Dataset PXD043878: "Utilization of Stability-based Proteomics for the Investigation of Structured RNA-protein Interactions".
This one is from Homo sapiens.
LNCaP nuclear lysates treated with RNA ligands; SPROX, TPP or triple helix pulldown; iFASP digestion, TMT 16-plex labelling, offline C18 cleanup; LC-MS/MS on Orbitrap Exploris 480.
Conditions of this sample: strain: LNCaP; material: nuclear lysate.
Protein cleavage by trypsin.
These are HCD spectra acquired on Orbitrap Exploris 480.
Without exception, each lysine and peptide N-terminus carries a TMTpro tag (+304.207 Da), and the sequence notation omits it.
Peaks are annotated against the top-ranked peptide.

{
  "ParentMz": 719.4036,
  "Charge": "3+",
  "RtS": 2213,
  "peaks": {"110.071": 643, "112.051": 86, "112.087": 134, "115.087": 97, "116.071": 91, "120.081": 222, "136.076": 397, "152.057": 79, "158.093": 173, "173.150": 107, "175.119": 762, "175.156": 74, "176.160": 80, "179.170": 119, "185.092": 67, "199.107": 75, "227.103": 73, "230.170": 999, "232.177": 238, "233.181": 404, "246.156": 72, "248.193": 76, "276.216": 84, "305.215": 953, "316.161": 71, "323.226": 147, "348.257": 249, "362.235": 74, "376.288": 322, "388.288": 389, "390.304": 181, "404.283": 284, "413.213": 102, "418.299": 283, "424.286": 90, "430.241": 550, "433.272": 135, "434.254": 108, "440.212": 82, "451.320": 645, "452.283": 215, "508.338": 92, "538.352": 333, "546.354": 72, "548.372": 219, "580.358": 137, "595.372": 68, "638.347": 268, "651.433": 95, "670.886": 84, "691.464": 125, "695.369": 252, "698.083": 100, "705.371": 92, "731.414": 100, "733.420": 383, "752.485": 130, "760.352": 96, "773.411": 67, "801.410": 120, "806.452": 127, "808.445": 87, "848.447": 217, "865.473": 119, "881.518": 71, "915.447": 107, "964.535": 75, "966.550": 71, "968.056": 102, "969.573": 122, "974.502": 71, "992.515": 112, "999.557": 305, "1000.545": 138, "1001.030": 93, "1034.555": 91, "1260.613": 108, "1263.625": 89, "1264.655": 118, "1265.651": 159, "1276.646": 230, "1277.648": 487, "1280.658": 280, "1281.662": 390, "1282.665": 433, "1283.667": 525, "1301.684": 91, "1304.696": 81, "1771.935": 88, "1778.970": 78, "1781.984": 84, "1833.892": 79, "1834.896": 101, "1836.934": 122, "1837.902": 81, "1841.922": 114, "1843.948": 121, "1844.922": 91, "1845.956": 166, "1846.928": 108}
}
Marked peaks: 112.087 is imm(R-NH3), 120.081 is imm(F), 158.093 is y1-NH3, 175.119 is y1, 246.156 is y2, 305.215 is tag ion, 316.161 is y3-NH3, 413.213 is y4-NH3, 424.286 is a1, 430.241 is y4, 452.283 is b1, 695.369 is b3, 731.414 is y11++, 760.352 is y7, 808.445 is b4, 848.447 is b5-NH3, 865.473 is b5, 964.535 is b6
Top hit: FQDLGVKNSEPSAR
Estimated probability: 99%
Monoisotopic mass: 2155.1883 Da | Precursor error: +0.3 ppm | Explained intensity: 23% | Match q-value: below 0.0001 | Residues the ladder does not order: Q2-D3, N8-E10, P11-S12